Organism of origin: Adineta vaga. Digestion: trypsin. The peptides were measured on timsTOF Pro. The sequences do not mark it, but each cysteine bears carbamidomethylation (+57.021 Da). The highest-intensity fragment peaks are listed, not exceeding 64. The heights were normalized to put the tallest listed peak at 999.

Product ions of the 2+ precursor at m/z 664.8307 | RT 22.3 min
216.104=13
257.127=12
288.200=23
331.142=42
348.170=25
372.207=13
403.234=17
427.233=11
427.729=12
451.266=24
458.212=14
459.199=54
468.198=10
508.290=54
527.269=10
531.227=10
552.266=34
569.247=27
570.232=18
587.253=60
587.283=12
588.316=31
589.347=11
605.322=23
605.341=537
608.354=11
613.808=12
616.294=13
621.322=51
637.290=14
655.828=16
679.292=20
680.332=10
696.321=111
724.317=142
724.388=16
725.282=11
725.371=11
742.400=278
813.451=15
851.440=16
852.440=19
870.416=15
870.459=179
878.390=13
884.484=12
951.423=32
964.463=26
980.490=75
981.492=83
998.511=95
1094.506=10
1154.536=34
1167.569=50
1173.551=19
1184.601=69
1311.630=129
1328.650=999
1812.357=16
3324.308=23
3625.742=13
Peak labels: 288.200 is y2; 451.266 is y3; 508.290 is y4; 605.341 is y5; 742.400 is y6; 870.459 is y7; 998.511 is y8; 1184.601 is y9; 621.322 is y10^2; 331.142 is b3; 459.199 is b4; 587.253 is b5; 724.317 is b6; 878.390 is b8; 1154.536 is b10; 588.316 is y5-17; 725.371 is y6-17; 981.492 is y8-17; 1167.569 is y9-17; 569.247 is b5-18; 570.232 is b5-17; 696.321 is a6; 655.828 is precursor-18^2; 1328.650 is precursor; 257.127 is int. QQ
Peptide call: SGWQQHPGYLR
Assignment confidence: near certain
Not ruled out: none
Molecular formula: C60H85N19O16 | Theoretical neutral mass: 1327.6422 Da | Error: +3.5 ppm | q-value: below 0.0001 | Observed mass: 1327.647 Da | Residues whose order the peaks leave open: none